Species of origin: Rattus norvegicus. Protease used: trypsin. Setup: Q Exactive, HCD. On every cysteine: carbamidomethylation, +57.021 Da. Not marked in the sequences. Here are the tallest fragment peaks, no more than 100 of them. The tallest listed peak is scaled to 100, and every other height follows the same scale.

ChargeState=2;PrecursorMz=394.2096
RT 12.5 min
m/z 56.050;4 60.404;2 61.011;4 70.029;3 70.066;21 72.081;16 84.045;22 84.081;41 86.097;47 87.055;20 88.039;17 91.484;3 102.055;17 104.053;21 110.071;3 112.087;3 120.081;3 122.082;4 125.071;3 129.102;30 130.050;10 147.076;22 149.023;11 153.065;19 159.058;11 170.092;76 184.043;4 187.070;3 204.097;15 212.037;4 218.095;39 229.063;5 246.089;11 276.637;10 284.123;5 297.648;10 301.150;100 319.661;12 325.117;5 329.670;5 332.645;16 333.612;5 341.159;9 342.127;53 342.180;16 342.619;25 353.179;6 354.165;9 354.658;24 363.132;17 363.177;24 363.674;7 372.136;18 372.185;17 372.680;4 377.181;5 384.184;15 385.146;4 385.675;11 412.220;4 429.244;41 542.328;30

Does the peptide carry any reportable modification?
No modifications to list.

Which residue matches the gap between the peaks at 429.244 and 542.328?
The gap amounts to 113.084; the matching residue is leucine or isoleucine (L/I) at residue mass 113.084.

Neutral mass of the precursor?
It is 786.405 Da, since (m/z − 1.00728) × 2 gives that value.

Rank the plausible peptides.
NMIKPGQ
Confidence in the match: 0.98
Other contenders: none found

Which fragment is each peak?
301.150 [y3], 86.097 [imm. L/I], 84.081 [imm. K-NH3], 429.244 [y4], 218.095 [a2], 542.328 [y5], 147.076 [y1], 84.045 [imm. Q-NH3], 70.066 [imm. P], 104.053 [imm. M], 87.055 [a1], 204.097 [y2], 246.089 [b2], 130.050 [y1-NH3], 229.063 [b2-NH3], 284.123 [y3-NH3], 412.220 [y4-NH3], 187.070 [y2-NH3]